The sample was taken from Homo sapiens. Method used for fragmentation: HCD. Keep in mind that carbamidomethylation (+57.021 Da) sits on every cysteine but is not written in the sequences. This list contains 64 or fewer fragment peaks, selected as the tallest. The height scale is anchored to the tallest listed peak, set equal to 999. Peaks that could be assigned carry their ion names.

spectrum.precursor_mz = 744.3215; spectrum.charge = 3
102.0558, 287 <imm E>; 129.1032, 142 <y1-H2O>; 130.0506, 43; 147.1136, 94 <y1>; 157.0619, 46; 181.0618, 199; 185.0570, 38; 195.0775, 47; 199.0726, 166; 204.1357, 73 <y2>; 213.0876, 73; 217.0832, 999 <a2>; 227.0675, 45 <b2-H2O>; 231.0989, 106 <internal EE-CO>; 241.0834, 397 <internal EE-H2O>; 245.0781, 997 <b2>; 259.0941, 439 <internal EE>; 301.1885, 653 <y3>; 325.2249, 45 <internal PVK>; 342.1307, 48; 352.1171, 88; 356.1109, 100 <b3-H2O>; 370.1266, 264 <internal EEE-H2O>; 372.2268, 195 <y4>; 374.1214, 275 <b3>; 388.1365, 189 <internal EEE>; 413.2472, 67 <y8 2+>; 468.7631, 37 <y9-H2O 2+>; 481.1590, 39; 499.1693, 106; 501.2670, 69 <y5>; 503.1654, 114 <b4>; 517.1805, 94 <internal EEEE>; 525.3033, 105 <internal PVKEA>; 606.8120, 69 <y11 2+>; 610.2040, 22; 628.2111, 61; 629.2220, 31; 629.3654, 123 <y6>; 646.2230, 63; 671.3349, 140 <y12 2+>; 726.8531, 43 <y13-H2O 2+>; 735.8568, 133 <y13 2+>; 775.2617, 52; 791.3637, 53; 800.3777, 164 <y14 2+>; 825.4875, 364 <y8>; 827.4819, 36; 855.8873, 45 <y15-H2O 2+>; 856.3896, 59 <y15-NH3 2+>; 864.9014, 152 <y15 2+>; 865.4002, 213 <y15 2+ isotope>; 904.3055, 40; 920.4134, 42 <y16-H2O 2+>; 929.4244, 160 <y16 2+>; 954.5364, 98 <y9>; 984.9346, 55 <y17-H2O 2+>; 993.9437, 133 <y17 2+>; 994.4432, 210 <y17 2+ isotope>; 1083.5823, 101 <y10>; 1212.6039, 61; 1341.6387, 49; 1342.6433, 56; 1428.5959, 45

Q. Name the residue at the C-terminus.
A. K, lysine.

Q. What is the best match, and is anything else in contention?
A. DEEEEEEEEEEPVKEAPGK
Est. probability: 99%